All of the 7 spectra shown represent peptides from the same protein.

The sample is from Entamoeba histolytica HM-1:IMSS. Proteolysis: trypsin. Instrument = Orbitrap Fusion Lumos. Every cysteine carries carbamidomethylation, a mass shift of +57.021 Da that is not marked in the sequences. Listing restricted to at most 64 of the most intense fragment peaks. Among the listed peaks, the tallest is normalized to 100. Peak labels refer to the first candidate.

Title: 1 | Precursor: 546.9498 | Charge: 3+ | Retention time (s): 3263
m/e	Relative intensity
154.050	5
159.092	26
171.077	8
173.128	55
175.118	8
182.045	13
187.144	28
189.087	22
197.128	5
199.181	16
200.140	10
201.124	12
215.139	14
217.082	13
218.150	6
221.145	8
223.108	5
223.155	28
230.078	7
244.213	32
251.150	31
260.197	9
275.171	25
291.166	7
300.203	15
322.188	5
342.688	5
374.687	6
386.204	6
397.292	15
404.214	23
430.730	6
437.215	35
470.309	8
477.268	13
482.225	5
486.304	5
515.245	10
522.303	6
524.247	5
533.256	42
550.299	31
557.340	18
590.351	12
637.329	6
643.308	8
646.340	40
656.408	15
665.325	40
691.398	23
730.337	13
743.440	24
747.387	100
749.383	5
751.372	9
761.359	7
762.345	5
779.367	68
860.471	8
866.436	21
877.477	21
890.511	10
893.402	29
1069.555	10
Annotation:
| m/z | ion |
|---|---|
| 187.144 | internal IT-CO |
| 197.128 | internal IT-H2O |
| 200.140 | y2-H2O |
| 201.124 | y2-NH3 |
| 215.139 | internal IT |
| 218.150 | y2 |
| 223.155 | a2 |
| 230.078 | internal DN |
| 251.150 | b2 |
| 275.171 | y3 |
| 322.188 | b3 |
| 386.204 | y4-H2O |
| 404.214 | y4 |
| 437.215 | b4 |
| 515.245 | y5-H2O |
| 522.303 | a5 |
| 533.256 | y5 |
| 550.299 | b5 |
| 637.329 | a6 |
| 646.340 | y6 |
| 665.325 | b6 |
| 747.387 | y7 |
| 751.372 | a7 |
| 761.359 | b7-H2O |
| 762.345 | b7-NH3 |
| 779.367 | b7 |
| 860.471 | y8 |
Peptide candidates:
* HIADIDNITIEEGAK - 99%
Probable co-eluting peptide: SEWTISVGSK [z=2] - b2 217.082, y3 291.166, y5 477.268, y6 590.351, y7 691.398, y8 877.477

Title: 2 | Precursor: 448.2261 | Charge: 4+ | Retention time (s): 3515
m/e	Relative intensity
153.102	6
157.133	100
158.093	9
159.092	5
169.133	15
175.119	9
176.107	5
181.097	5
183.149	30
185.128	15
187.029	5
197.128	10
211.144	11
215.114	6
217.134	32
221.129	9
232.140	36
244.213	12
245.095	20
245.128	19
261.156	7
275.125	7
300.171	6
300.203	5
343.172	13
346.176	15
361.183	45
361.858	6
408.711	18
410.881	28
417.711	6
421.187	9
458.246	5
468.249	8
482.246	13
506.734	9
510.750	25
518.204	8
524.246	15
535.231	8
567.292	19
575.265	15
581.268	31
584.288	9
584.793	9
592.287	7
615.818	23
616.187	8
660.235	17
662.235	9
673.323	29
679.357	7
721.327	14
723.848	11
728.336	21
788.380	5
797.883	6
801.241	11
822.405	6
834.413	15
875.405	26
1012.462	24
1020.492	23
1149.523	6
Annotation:
| m/z | ion |
|---|---|
| 158.093 | y1-NH3 |
| 169.133 | a2 |
| 175.119 | y1 |
| 181.097 | y3^2 |
| 197.128 | b2 |
| 215.114 | y2-NH3 |
| 232.140 | y2 |
| 343.172 | y3-H2O |
| 346.176 | internal PFT |
| 361.183 | y3 |
| 458.246 | b8^2 |
| 506.734 | y8^2 |
| 524.246 | y4 |
| 575.265 | y9^2 |
| 581.268 | y5 |
| 673.323 | y11^2 |
| 679.357 | internal PFTPVH |
| 723.848 | y12^2 |
| 728.336 | y6 |
| 788.380 | y13-H2O^2 |
| 875.405 | y7 |
| 1012.462 | y8 |
| 1149.523 | y9 |
Peptide candidates:
* VPFTPVHHFFGYEGR - 99%
Probable co-eluting peptide: IPIWLEECRK [z=3] - b2 211.144, y4 592.287, y5 721.327, y6 834.413, y7 1020.492

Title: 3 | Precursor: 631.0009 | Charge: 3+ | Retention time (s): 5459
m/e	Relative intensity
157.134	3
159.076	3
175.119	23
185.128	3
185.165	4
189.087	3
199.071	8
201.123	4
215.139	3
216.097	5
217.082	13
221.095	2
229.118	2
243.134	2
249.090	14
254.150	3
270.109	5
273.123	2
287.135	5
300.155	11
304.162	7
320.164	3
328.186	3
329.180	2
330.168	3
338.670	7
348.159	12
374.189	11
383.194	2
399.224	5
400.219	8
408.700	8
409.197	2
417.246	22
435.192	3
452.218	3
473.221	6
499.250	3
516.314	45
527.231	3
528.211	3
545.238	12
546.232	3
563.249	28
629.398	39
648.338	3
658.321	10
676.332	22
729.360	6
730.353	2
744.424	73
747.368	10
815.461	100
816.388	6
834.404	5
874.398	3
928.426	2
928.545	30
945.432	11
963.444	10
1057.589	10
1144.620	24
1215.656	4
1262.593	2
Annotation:
| m/z | ion |
|---|---|
| 157.134 | internal IA-CO |
| 159.076 | internal AS |
| 175.119 | y1 |
| 185.128 | internal IA |
| 189.087 | internal SE-CO |
| 199.071 | internal SE-H2O |
| 201.123 | internal TV |
| 215.139 | internal EI-CO |
| 216.097 | internal SQ |
| 217.082 | internal SE |
| 221.095 | a2 |
| 229.118 | internal DI |
| 243.134 | internal EI |
| 249.090 | b2 |
| 287.135 | y2-NH3 |
| 300.155 | internal IAD |
| 304.162 | y2 |
| 320.164 | a3 |
| 328.186 | internal DIV |
| 329.180 | internal SQI |
| 330.168 | internal SEI |
| 348.159 | b3 |
| 399.224 | internal ADIV |
| 400.219 | y3-NH3 |
| 417.246 | y3 |
| 435.192 | b4 |
| 499.250 | b5-CH4SO |
| 516.314 | y4 |
| 545.238 | b5-H2O |
| 563.249 | b5 |
| 629.398 | y5 |
| 648.338 | a6 |
| 658.321 | b6-H2O |
| 676.332 | b6 |
| 729.360 | b7-H2O |
| 744.424 | y6 |
| 747.368 | b7 |
| 815.461 | y7 |
| 816.388 | b8-H2O |
| 834.404 | b8 |
| 928.545 | y8 |
| 945.432 | b9-H2O |
| 963.444 | b9 |
| 1057.589 | y9 |
| 1144.620 | y10 |
| 1215.656 | y11 |
| 1262.593 | b12 |
Peptide candidates:
* M(ox)TVSQIASEIADIVIER - 99%

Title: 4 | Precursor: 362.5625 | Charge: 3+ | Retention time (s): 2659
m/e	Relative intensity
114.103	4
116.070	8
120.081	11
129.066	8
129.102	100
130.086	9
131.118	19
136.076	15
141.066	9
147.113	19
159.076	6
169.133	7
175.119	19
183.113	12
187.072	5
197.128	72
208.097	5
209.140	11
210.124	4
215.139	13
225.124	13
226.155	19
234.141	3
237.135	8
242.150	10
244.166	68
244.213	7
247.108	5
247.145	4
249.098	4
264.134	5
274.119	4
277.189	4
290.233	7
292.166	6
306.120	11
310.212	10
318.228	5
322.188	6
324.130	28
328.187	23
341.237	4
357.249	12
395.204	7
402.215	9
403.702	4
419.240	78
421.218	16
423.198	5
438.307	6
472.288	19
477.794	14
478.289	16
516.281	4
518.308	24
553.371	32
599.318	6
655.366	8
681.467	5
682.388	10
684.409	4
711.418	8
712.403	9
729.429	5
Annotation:
| m/z | ion |
|---|---|
| 129.102 | y1-H2O |
| 130.086 | y1-NH3 |
| 136.076 | immonium Y |
| 147.113 | y1 |
| 225.124 | b2-NH3 |
| 226.155 | y2-H2O |
| 242.150 | b2 |
| 244.166 | y2 |
| 277.189 | y5^2 |
| 310.212 | internal PVL |
| 341.237 | y6^2 |
| 357.249 | y3 |
| 438.307 | y4-H2O |
| 478.289 | y8-NH3^2 |
| 516.281 | b4-NH3 |
| 553.371 | y5 |
| 681.467 | y6 |
| 711.418 | b6-H2O |
| 712.403 | b6-NH3 |
| 729.429 | b6 |
Peptide candidates:
* LQYKPVLPK - 98%

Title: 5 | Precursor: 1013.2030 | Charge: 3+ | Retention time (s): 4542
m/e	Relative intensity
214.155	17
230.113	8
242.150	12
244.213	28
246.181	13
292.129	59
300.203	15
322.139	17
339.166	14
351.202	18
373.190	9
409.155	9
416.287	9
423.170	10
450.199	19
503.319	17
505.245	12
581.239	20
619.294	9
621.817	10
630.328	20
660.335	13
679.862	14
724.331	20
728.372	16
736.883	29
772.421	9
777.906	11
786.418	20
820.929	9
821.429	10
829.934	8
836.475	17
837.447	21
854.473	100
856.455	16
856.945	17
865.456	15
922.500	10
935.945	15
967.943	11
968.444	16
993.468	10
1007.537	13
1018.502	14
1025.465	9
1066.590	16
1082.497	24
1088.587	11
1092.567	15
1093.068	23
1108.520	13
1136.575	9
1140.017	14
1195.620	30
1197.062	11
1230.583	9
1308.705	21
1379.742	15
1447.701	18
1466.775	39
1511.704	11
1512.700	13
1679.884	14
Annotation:
| m/z | ion |
|---|---|
| 214.155 | a2 |
| 242.150 | b2 |
| 246.181 | y2 |
| 416.287 | y4 |
| 503.319 | y5 |
| 619.294 | internal PHGNVN |
| 621.817 | b11-NH3^2 |
| 630.328 | b11^2 |
| 679.862 | b12^2 |
| 728.372 | b13-NH3^2 |
| 736.883 | b13^2 |
| 777.906 | b14-NH3^2 |
| 786.418 | b14^2 |
| 820.929 | b15-H2O^2 |
| 821.429 | b15-NH3^2 |
| 829.934 | b15^2 |
| 837.447 | b7-NH3 |
| 854.473 | b7 |
| 856.455 | b16-H2O^2 |
| 856.945 | b16-NH3^2 |
| 865.456 | b16^2 |
| 1007.537 | p-NH3^3 |
| 1088.587 | b9 |
| 1092.567 | y21^2 |
| 1093.068 | y21^2 iso1 |
| 1195.620 | y11 |
| 1308.705 | y12 |
| 1379.742 | y13 |
| 1466.775 | y14 |
| 1679.884 | y16 |
Peptide candidates:
* QLLLDRDPHGNVNVSAIETESFVSGIVK - 98%

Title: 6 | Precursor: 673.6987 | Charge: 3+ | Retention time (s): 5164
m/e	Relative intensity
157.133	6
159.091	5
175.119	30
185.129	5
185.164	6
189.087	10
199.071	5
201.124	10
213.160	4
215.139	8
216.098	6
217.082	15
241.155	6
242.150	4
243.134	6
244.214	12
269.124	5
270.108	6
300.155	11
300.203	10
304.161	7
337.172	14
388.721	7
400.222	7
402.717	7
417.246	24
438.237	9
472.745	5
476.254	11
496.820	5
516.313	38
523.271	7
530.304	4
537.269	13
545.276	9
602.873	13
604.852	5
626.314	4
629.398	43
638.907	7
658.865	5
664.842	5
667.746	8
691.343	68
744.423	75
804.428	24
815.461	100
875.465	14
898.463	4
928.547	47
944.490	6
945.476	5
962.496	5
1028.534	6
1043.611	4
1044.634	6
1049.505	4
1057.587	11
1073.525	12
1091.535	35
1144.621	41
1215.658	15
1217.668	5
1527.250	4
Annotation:
| m/z | ion |
|---|---|
| 157.133 | internal IA-CO |
| 175.119 | y1 |
| 185.129 | internal IA |
| 185.164 | internal IV-CO |
| 189.087 | internal SE-CO |
| 199.071 | internal SE-H2O |
| 201.124 | internal TV |
| 213.160 | internal IV |
| 215.139 | internal EI-CO |
| 216.098 | internal SQ |
| 217.082 | internal SE |
| 242.150 | internal QI |
| 243.134 | internal EI |
| 300.155 | internal IAD |
| 304.161 | y2 |
| 337.172 | b6-H2O^2 |
| 400.222 | y3-NH3 |
| 402.717 | b7^2 |
| 417.246 | y3 |
| 438.237 | b8^2 |
| 472.745 | b9-H2O^2 |
| 476.254 | b4 |
| 516.313 | y4 |
| 537.269 | b10-H2O^2 |
| 545.276 | b5-H2O |
| 629.398 | y5 |
| 691.343 | b6 |
| 744.423 | y6 |
| 804.428 | b7 |
| 815.461 | y7 |
| 875.465 | b8 |
| 928.547 | y8 |
| 944.490 | b9-H2O |
| 945.476 | b9-NH3 |
| 962.496 | b9 |
| 1057.587 | y9 |
| 1073.525 | b10-H2O |
| 1091.535 | b10 |
| 1144.621 | y10 |
| 1215.658 | y11 |
Peptide candidates:
* KM(ox)TVSQIASEIADIVIER - 99%

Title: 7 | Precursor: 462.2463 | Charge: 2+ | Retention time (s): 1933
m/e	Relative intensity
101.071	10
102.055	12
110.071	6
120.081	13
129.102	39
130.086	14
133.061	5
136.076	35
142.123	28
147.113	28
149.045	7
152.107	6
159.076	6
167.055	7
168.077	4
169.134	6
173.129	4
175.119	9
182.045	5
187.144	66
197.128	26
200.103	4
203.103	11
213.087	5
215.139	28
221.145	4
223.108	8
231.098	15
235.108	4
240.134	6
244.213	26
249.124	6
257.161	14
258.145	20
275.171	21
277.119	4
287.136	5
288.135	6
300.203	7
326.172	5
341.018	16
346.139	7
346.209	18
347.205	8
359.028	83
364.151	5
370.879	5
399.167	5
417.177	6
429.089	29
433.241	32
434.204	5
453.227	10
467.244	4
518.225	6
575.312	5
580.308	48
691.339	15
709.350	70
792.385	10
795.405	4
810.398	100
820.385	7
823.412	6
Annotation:
| m/z | ion |
|---|---|
| 101.071 | immonium Q |
| 102.055 | immonium E |
| 120.081 | immonium F |
| 129.102 | y1-H2O |
| 130.086 | y1-NH3 |
| 147.113 | y1 |
| 159.076 | internal SA |
| 187.144 | a2 |
| 197.128 | b2-H2O |
| 200.103 | internal AQ |
| 203.103 | internal TE-CO |
| 213.087 | internal TE-H2O |
| 215.139 | b2 |
| 231.098 | internal TE |
| 235.108 | internal FS |
| 249.124 | internal EF-CO |
| 257.161 | y2-H2O |
| 258.145 | y2-NH3 |
| 275.171 | y2 |
| 277.119 | internal EF |
| 287.136 | internal SAQ |
| 326.172 | b3-H2O |
| 346.139 | internal EFS-H2O |
| 346.209 | y3 |
| 364.151 | internal EFS |
| 433.241 | y4 |
| 434.204 | internal FSAQ |
| 580.308 | y5 |
| 691.339 | y6-H2O |
| 709.350 | y6 |
| 792.385 | y7-H2O |
| 810.398 | y7 |
Peptide candidates:
* ITEFSAQK - 99%

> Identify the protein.
Pyrophosphate--fructose 6-phosphate 1-phosphotransferase (EHI_000730, C4LZC2).

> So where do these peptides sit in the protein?
LQYKPVLPK (11-19), HIADIDNITIEEGAK (20-34), KMTVSQIASEIADIVIER (279-296), MTVSQIASEIADIVIER (280-296), ITEFSAQK (340-347), QLLLDRDPHGNVNVSAIETESFVSGIVK (372-399), VPFTPVHHFFGYEGR (409-423).

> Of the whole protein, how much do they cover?
Covered: 93 of 546 residues = 17%.